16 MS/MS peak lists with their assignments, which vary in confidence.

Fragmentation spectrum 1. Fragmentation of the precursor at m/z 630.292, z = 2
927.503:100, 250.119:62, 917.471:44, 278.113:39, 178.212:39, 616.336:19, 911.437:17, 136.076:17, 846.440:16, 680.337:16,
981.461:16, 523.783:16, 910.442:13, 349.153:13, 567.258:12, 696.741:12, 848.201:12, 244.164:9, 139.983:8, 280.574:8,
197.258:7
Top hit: NYATEISASM[+15.9949]R at M+1
Confidence: more likely than not
Not ruled out: nothing close
Labelled peaks: Y immonium at 136.076; a2 at 250.119; b2 at 278.113; b3 at 349.153; y5 at 567.258; y6 at 680.337; y8 at 910.442; y9-CH4SO at 917.471; y9 at 981.461

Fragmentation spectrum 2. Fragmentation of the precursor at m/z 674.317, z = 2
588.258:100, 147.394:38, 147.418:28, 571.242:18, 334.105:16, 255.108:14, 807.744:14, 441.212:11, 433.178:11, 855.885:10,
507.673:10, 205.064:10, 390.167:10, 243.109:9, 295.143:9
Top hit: GM[+15.9949]EVINVPTNQE at M+1
Confidence: more likely than not
Not ruled out: nothing close
Labelled peaks: b2 at 205.064; int NQ at 243.109; b3 at 334.105; y3 at 390.167; b4 at 433.178; int PTNQ at 441.212; y5-NH3 at 571.242; y5 at 588.258

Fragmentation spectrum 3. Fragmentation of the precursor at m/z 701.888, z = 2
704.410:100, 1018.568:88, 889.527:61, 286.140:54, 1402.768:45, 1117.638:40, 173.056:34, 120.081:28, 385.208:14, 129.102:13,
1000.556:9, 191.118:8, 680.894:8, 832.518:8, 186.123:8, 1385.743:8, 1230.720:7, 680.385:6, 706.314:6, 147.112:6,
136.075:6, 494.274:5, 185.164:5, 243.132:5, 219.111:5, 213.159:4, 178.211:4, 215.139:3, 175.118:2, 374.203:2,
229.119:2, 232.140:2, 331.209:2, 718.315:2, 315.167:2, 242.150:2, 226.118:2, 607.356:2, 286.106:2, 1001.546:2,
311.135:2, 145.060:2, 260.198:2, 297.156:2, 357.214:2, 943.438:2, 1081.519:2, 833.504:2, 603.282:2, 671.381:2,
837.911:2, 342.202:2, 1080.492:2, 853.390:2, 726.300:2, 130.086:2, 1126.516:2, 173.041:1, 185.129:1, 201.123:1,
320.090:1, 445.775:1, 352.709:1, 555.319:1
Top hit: [+43.0058]-ELVEGKPLYVGR
Confidence: highly likely
Not ruled out: nothing close
Labelled peaks: Y immonium at 136.075; a1 at 145.060; b1 at 173.056; y1 at 175.118; int LV-CO at 185.164; int GK at 186.123; int VE-CO at 201.123; int LV at 213.159; int VE at 229.119; y2 at 232.140; b2 at 286.140; int EGK-H2O at 297.156; int EGK at 315.167; y3 at 331.209; int LVE at 342.202; y6++ at 352.709; a3 at 357.214; b3 at 385.208; y4 at 494.274; y5 at 607.356; y6 at 704.410; y8 at 889.527; y9-H2O at 1000.556; y9-NH3 at 1001.546; y9 at 1018.568; y10 at 1117.638; y11 at 1230.720; p at 1402.768

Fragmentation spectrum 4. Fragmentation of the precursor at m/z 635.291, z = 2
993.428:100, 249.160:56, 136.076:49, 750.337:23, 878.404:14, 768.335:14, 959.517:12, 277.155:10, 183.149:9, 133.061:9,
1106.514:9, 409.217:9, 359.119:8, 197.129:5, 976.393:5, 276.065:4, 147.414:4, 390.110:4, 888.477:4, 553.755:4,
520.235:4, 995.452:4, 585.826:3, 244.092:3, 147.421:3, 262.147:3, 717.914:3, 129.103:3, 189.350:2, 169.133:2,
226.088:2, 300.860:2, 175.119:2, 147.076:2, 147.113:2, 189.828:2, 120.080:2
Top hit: YLN[+0.9840]QDPEFSR
Confidence: almost certain
Not ruled out: nothing close
Labelled peaks: F immonium at 120.080; Y immonium at 136.076; y1 at 175.119; int N[+0.9840]Q at 244.092; a2 at 249.160; y2 at 262.147; b2 at 277.155; int N[+0.9840]QD at 359.119; y3 at 409.217; b4 at 520.235; y9++ at 553.755; y6 at 750.337; y7 at 878.404; y8-NH3 at 976.393; y8 at 993.428; y9 at 1106.514

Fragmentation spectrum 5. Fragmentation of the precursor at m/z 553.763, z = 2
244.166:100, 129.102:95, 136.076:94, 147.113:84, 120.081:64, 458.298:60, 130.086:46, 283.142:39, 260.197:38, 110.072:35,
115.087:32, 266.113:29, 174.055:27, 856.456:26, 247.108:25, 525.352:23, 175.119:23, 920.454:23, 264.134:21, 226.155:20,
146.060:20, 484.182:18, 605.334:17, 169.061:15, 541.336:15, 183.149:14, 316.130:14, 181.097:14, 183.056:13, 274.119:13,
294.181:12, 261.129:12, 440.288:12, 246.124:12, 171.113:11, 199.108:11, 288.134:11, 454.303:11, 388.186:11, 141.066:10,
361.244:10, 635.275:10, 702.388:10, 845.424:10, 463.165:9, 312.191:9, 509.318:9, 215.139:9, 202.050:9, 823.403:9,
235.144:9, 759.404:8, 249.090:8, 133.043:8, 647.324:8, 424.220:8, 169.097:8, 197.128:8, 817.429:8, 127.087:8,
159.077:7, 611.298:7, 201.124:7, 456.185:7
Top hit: EGPW[+31.9898]M[+15.9949]PTLK
Confidence: highly likely
Not ruled out: nothing close
Labelled peaks: y1-H2O at 129.102; y1-NH3 at 130.086; y1 at 147.113; a2 at 159.077; b2-H2O at 169.061; y2 at 260.197; b3-H2O at 266.113; int PTL-H2O at 294.181; int PTL at 312.191; y3 at 361.244; y4-H2O at 440.288; y4 at 458.298; int PW[+31.9898]M[+15.9949] at 463.165; b4-H2O at 484.182; y5-CH4SO at 541.336; y5 at 605.334; y6-CH4SO at 759.404; y6 at 823.403; y7-CH4SO at 856.456; y7 at 920.454

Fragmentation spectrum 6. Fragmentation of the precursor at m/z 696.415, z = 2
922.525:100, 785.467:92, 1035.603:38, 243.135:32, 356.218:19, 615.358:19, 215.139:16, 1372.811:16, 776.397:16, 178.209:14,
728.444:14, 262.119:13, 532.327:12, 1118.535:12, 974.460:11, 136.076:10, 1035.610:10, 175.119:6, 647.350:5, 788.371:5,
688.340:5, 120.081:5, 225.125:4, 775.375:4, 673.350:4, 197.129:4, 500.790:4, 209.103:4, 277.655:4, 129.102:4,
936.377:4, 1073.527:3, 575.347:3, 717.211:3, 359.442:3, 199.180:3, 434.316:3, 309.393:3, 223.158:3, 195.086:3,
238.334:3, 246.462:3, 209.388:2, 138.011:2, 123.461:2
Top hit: EIILHGLGAAIQR at M+1
Confidence: almost certain
Not ruled out: nothing close
Labelled peaks: y1 at 175.119; int HG at 195.086; a2 at 215.139; b2-H2O at 225.125; b2 at 243.135; b3 at 356.218; y6 at 615.358; y7 at 728.444; y8 at 785.467; y9 at 922.525; y10 at 1035.603

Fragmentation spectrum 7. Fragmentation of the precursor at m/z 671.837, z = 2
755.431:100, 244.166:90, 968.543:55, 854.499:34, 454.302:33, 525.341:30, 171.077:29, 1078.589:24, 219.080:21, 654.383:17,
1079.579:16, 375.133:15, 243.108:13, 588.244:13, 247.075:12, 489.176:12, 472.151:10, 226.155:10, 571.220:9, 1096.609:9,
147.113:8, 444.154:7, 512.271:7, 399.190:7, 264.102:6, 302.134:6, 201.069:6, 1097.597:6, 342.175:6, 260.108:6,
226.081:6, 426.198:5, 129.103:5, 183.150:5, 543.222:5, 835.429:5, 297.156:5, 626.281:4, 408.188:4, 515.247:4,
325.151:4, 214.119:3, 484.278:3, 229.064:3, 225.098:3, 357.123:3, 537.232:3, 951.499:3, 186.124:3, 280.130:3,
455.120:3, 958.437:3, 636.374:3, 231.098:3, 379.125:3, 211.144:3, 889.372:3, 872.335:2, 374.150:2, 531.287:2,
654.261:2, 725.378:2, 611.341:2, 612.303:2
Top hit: N[+0.9840]MQNVTEAPIPK
Confidence: almost certain
Not ruled out: nothing close
Labelled peaks: y1-H2O at 129.103; y1 at 147.113; int PI-CO at 183.150; int NV-CO at 186.124; int PI at 211.144; int NV at 214.119; a2 at 219.080; y2-H2O at 226.155; b2-H2O at 229.064; int TE at 231.098; int QN at 243.108; y2 at 244.166; b2 at 247.075; int MQ at 260.108; int TEA at 302.134; int QNV at 342.175; b3-H2O at 357.123; int MQN at 374.150; b3 at 375.133; int TEAP at 399.190; y4 at 454.302; b4-NH3 at 472.151; b4 at 489.176; y5 at 525.341; b5-NH3 at 571.220; b5 at 588.244; y6-H2O at 636.374; y6 at 654.383; y7 at 755.431; y8 at 854.499; b8 at 889.372; y9 at 968.543; y10-H2O at 1078.589; y10-NH3 at 1079.579; y10 at 1096.609

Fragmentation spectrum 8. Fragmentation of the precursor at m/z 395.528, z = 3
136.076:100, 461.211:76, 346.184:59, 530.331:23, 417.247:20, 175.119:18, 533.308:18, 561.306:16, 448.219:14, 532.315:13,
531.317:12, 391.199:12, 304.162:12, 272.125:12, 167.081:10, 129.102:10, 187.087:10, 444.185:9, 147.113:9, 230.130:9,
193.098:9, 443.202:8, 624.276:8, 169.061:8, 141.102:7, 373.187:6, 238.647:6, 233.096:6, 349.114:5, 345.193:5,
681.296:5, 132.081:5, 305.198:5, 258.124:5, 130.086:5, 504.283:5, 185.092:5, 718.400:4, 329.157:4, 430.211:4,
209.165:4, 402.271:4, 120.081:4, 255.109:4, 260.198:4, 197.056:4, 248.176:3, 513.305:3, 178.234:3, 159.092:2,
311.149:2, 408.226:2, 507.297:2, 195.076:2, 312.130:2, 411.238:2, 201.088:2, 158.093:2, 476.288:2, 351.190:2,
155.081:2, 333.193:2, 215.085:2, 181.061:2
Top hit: KFDIGYN[+0.9840]GNR
Confidence: almost certain
Not ruled out: nothing close
Labelled peaks: F immonium at 120.081; Y immonium at 136.076; y1-NH3 at 158.093; y1 at 175.119; a2 at 248.176; y3-NH3 at 329.157; y3 at 346.184; b3-H2O at 373.187; b3 at 391.199; y4-H2O at 443.202; y4-NH3 at 444.185; y4 at 461.211; a4 at 476.288; b4 at 504.283; a5 at 533.308; b5 at 561.306; y5 at 624.276; y6 at 681.296

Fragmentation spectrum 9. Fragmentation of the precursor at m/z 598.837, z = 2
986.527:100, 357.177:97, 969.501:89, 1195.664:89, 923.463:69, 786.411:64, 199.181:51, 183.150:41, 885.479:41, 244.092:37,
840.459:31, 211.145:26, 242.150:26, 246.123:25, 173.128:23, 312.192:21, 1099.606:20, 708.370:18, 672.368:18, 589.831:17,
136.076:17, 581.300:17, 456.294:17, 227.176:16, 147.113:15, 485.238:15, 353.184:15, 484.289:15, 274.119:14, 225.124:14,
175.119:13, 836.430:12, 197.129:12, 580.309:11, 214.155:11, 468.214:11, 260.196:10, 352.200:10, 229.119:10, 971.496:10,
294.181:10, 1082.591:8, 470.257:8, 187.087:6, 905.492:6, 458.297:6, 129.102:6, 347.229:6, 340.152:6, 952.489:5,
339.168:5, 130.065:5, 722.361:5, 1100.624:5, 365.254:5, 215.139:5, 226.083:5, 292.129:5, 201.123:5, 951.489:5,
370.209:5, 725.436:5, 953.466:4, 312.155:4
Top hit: LLEDQIHSLK at M+1
Confidence: almost certain
Not ruled out: nothing close
Labelled peaks: y1-H2O at 129.102; y1 at 147.113; a2 at 199.181; b2 at 227.176; y2 at 260.196; y3 at 347.229; int DQI at 357.177; y4 at 484.289; p-NH3++ at 589.831; y6 at 725.436; y7 at 840.459; y8-H2O at 951.489; y8-H2O isotope at 952.489; y8 at 969.501; y9 at 1082.591; p at 1195.664
Looks chimeric with: PLTVNSEPLAR, charge 2, m/z 598.84; its peaks: y1 at 175.119; b2 at 211.145; b3 at 312.192; y4 at 456.294; y6 at 672.368; y7 at 786.411; y8 at 885.479; y9 at 986.527; y10 at 1099.606

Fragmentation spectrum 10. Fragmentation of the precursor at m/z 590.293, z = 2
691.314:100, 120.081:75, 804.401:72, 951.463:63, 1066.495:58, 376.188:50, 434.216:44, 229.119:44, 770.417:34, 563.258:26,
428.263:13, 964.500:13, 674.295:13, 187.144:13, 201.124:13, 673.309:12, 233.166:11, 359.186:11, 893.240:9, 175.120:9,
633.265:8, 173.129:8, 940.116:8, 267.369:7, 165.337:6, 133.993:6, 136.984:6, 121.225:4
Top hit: LDFLQEGW[+15.9949]R
Confidence: more likely than not
Not ruled out: nothing close
Labelled peaks: F immonium at 120.081; y1 at 175.120; a2 at 201.124; b2 at 229.119; b3 at 376.188; y3 at 434.216; y4 at 563.258; y5-H2O at 673.309; y5-NH3 at 674.295; y5 at 691.314; y6 at 804.401; y7 at 951.463; y8 at 1066.495

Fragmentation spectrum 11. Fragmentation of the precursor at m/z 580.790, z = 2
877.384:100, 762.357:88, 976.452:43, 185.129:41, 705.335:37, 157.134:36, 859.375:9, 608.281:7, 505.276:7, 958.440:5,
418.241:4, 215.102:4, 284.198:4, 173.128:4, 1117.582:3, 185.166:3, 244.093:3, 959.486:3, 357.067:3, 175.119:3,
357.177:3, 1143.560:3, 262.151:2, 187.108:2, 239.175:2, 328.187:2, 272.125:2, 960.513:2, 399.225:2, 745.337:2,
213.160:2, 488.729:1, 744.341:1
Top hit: ALVDGPCSGVSR
Confidence: almost certain
Not ruled out: nothing close
Labelled peaks: a2 at 157.134; y1 at 175.119; b2 at 185.129; int LV-CO at 185.166; int VS at 187.108; int LV at 213.160; int VD at 215.102; y2 at 262.151; int VDG at 272.125; b3 at 284.198; int LVD at 328.187; b4 at 399.225; y4 at 418.241; y10++ at 488.729; y5 at 505.276; y6 at 608.281; y7 at 705.335; y8-H2O at 744.341; y8-NH3 at 745.337; y8 at 762.357; y9-H2O at 859.375; y9 at 877.384; y10-H2O at 958.440; y10 at 976.452

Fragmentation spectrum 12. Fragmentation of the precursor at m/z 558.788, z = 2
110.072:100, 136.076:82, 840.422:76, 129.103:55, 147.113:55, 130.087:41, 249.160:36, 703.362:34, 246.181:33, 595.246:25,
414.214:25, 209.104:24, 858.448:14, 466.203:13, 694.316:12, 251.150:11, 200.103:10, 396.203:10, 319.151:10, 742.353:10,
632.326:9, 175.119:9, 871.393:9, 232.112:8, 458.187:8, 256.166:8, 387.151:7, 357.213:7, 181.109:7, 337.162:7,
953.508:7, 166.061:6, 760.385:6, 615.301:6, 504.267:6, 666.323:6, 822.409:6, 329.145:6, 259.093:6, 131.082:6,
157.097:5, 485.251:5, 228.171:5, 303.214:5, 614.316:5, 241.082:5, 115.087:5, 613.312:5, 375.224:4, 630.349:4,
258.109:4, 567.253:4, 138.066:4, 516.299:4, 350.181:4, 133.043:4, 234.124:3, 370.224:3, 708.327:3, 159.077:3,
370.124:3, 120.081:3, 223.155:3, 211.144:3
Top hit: YLHAQEEVK
Confidence: almost certain
Not ruled out: nothing close
Labelled peaks: H immonium at 110.072; y1-H2O at 129.103; y1-NH3 at 130.087; Y immonium at 136.076; y1 at 147.113; int HA-CO at 181.109; int AQ at 200.103; int HA at 209.104; int LH-CO at 223.155; y2-H2O at 228.171; b4-H2O++ at 234.124; int EE-H2O at 241.082; y2 at 246.181; a2 at 249.160; int LH at 251.150; int QE at 258.109; int EE at 259.093; int AQE at 329.145; int HAQ at 337.162; y3-H2O at 357.213; y3 at 375.224; int QEE at 387.151; b3-H2O at 396.203; b3 at 414.214; int AQEE at 458.187; int HAQE at 466.203; b4 at 485.251; y4 at 504.267; b5 at 613.312; y5-H2O at 614.316; y5-NH3 at 615.301; y5 at 632.326; y6 at 703.362; b6 at 742.353; y7-H2O at 822.409; y7 at 840.422; b7 at 871.393; y8 at 953.508

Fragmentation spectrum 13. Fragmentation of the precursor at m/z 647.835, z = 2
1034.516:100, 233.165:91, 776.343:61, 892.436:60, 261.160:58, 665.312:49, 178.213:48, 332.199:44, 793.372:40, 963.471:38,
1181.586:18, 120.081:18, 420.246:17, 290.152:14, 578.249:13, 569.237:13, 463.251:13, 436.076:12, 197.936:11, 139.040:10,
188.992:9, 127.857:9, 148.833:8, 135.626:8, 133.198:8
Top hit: IFAAVQSN[+0.9840]NTTK
Confidence: highly likely
Not ruled out: nothing close
Labelled peaks: F immonium at 120.081; a2 at 233.165; b2 at 261.160; int FAA at 290.152; b3 at 332.199; y4 at 463.251; y6 at 665.312; y7-NH3 at 776.343; y7 at 793.372; y8 at 892.436; y9 at 963.471; y10 at 1034.516; y11 at 1181.586

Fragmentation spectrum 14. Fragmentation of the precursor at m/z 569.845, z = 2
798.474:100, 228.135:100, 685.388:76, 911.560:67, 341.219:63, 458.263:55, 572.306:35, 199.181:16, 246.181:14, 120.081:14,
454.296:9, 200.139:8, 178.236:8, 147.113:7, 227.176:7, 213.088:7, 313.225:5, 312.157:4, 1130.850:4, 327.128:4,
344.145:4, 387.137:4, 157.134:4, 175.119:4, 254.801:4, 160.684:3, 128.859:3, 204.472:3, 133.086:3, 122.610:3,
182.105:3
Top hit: [+43.0058]-AIILLNPDVK
Confidence: highly likely
Not ruled out: nothing close
Labelled peaks: y1 at 147.113; int II-CO at 199.181; a2 at 200.139; int PD at 213.088; int II at 227.176; b2 at 228.135; y2 at 246.181; int PDV at 312.157; a3 at 313.225; int NPD at 327.128; b3 at 341.219; b4 at 454.296; y4 at 458.263; y5 at 572.306; y6 at 685.388; y7 at 798.474; y8 at 911.560

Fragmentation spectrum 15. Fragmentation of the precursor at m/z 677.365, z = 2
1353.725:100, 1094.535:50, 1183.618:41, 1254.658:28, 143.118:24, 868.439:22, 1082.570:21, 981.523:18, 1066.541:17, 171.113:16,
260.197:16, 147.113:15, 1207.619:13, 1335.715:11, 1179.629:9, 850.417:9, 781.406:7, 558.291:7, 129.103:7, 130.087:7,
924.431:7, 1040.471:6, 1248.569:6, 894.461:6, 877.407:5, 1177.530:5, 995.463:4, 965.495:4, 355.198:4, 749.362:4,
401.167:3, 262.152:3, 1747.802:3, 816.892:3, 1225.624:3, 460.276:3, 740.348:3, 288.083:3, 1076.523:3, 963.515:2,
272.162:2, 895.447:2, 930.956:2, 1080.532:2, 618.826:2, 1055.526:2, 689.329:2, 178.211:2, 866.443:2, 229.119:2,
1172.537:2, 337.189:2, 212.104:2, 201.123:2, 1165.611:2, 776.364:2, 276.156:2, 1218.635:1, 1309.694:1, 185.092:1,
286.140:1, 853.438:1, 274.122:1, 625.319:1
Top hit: VATTLSGLEAELK and a sodium ion in place of a proton (+21.982 Da), position not fixed by the fragments
Confidence: highly likely
Not ruled out: nothing close
Labelled peaks: y1-H2O at 129.103; y1-NH3 at 130.087; a2 at 143.118; y1 at 147.113; b2 at 171.113; int LS at 201.123; y2 at 260.197; b3 at 272.162; b4-H2O at 355.198; y4 at 460.276; y12-H2O++ at 618.826; y7 at 781.406; y8 at 868.439; b9 at 894.461; y9-H2O at 963.515; b10 at 965.495; y9 at 981.523; a11 at 1066.541; b11-H2O at 1076.523; y10 at 1082.570; b11 at 1094.535; y11-H2O at 1165.611; a12 at 1179.629; y11 at 1183.618; b12 at 1207.619; y12 at 1254.658; p at 1353.725

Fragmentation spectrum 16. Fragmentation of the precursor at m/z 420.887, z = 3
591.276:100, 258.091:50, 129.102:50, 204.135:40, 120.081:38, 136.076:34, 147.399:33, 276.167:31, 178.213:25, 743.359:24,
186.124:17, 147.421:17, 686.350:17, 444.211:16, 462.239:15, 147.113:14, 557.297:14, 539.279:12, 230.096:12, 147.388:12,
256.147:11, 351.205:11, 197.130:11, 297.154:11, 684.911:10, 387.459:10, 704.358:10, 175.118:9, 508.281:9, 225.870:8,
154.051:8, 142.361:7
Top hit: GKEEILEE[-18.0106]FGK
Confidence: more likely than not
Not ruled out: GKEEILE[-18.0106]EFGK (less likely)
Labelled peaks, assuming the first: F immonium at 120.081; y1-H2O at 129.102; y1 at 147.113; b2 at 186.124; y2 at 204.135; b3-H2O at 297.154; y3 at 351.205; b4 at 444.211; y4 at 462.239; b5-H2O at 539.279; b5 at 557.297; y5 at 591.276; y6-H2O at 686.350; y6 at 704.358

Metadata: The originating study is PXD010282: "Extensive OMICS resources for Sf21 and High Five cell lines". The study's record names Spodoptera frugiperda and Trichoplusia ni. Proteins were cut into peptides with trypsin. Processing: isotope clusters collapsed and converted to charge 1; other peaks left as measured.